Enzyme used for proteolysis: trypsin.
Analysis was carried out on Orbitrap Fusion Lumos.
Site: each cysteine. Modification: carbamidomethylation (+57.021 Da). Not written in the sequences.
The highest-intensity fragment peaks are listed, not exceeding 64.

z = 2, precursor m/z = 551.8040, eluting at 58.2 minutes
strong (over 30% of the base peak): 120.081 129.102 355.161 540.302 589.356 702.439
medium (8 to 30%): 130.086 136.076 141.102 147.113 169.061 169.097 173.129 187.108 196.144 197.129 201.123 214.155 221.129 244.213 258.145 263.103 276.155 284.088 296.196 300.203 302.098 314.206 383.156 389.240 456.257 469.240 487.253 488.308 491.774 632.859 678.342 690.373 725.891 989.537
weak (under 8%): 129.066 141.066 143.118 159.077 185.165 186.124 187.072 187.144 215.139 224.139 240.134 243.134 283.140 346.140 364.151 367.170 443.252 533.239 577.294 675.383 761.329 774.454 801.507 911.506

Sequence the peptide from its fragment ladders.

With m/z 551.8040 and charge 2+, the precursor has a neutral mass of 1101.593 Da.

From a start of water plus a proton (19.018), the y ions read from the C-terminal end:
y1 147.113: +128.095 = K
y2 276.155: +129.042 = E
y3 389.240: +113.085 = L/I
y4 488.308: +99.068 = V
y5 589.356: +101.048 = T
y6 702.439: +113.083 = L/I
y7 801.507: +99.068 = V
MH+ - last y ion: 301.09 = a gap (could be D + W, in either order)

b series, N-terminal end first, starting from the mass of a proton (1.007):
b ion 187.072: +186.065 = a gap (could be W, or A + D, or E + G, in either order)
b ion 302.098: +115.026 = D

Reading, N- to C-terminus: <gap 186.065>DVLTVLEK (unresolved stretches are given as masses). L = Leu or Ile.

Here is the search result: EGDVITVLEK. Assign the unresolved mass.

186.065: EG, 186.064 by calculation
Peptide mass: 1101.592 Da (calculated).

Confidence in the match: almost certain, 99%
What each peak is:
| m/z | ion |
|---|---|
| 147.113 | y1+ +K |
| 276.155 | y2+ +E |
| 389.240 | y3+ +L |
| 488.308 | y4+ +V |
| 589.356 | y5+ +T |
| 702.439 | y6+ +I |
| 801.507 | y7+ +V |
| 187.072 | b2+ +EG |
| 302.098 | b3+ +D |
| 129.102 | y1-H2O+ |
| 130.086 | y1-NH3+ |
| 258.145 | y2-H2O+ |
| 169.061 | b2-H2O+ |
| 284.088 | b3-H2O+ |
| 383.156 | b4-H2O+ |
| 159.077 | a2+ |
| 296.196 | internal VIT-H2O |
| 314.206 | internal VIT |
| 443.252 | internal TVLE |